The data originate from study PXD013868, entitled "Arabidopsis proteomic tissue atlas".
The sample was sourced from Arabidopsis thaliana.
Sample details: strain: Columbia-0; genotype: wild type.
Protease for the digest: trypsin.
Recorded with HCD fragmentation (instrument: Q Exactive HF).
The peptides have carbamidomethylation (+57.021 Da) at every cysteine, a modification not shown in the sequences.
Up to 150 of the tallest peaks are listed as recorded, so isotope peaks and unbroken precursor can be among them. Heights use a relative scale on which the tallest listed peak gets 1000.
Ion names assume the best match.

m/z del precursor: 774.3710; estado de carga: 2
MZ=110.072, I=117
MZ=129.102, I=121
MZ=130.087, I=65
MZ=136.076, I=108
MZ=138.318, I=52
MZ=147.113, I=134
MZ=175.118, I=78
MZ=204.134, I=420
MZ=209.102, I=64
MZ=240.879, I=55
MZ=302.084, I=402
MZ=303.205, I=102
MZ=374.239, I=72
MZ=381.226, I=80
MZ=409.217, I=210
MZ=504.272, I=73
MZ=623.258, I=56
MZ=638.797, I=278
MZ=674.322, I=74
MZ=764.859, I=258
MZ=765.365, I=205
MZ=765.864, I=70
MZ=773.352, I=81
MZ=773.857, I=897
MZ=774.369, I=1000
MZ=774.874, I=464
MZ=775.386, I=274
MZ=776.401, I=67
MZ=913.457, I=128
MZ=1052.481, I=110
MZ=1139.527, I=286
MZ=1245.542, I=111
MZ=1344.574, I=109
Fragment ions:
| m/z | ion |
|---|---|
| 147.113 | y(1) +K |
| 204.134 | y(2) +G |
| 303.205 | y(3) +V |
| 374.239 | y(4) +A |
| 1052.481 | y(10) |
| 1139.527 | y(11) +S |
| 638.797 | y(12) 2+ +H |
| 674.322 | y(13) 2+ +A |
| 409.217 | b(4) |
| 1245.542 | b(12) |
| 129.102 | y(1)-H2O |
| 130.087 | y(1)-NH3 |
| 381.226 | a(4) |
| 774.369 | precursor 2+ |
| 209.102 | AH internal |
| 110.072 | immonium H |
| 136.076 | immonium Y |
| 774.874 | precursor 2+ isotope |
Putative IDs:
* SLAHSDGVDEYAVGK (confidence 99%)
Formula: C66H102N18O25 | Calculated monoisotopic mass: 1546.7264 Da | Matched intensity: 58% | Bond coverage: 8 of 14 | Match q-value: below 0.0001